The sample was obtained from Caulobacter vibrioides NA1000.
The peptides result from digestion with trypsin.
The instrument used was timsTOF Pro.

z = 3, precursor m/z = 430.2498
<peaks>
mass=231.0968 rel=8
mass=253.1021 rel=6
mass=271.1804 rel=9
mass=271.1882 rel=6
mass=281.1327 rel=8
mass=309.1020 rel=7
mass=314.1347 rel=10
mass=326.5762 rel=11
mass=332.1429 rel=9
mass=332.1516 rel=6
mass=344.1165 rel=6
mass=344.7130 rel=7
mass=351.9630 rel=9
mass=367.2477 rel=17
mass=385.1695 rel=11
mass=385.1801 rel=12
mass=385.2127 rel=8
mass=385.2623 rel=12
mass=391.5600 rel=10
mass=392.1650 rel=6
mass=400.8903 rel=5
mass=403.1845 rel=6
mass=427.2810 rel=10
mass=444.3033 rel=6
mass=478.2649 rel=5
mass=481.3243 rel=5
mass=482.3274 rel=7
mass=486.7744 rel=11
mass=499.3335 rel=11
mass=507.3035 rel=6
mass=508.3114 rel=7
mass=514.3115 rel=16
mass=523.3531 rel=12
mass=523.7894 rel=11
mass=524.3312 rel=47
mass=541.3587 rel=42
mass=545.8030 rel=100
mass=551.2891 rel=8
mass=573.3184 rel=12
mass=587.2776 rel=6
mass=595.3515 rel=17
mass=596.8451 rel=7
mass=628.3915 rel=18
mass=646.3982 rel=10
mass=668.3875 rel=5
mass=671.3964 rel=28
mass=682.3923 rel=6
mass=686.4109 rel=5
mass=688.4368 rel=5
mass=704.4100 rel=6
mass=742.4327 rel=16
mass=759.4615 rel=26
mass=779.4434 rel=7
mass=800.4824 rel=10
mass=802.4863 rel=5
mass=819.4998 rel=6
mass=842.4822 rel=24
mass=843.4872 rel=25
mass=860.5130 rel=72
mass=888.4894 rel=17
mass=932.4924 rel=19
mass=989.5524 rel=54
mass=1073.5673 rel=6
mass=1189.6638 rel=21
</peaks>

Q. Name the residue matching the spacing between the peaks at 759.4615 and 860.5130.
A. Subtraction gives 101.0515, which matches the residue mass of threonine (T) (101.0477).

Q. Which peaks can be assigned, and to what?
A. 444.3033 (y3), 541.3587 (y4), 271.1804 (y4 2+), 688.4368 (y5), 344.7130 (y5 2+), 759.4615 (y6), 860.5130 (y7), 989.5524 (y8), 545.8030 (y9 2+), 1189.6638 (y10), 427.2810 (y3-NH3), 524.3312 (y4-NH3), 671.3964 (y5-NH3), 742.4327 (y6-NH3), 843.4872 (y7-NH3), 486.7744 (y8-NH3 2+), 1073.5673 (y9-NH3), 231.0968 (internal TE), 314.1347 (internal TET-H2O), 332.1429 (internal TET), 367.2477 (internal PLR), 403.1845 (internal TETA), 514.3115 (internal FPLR)

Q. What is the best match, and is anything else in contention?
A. VVTETAFPLRR
How sure: confident, 99%

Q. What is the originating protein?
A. TetR-family transcriptional regulator (CCNA_02691, A0A0H3CAH4), residues 142 to 152.

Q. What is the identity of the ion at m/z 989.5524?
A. It is y8 at m/z 989.5524: the last 8 residues (ETAFPLRR), charge 1+.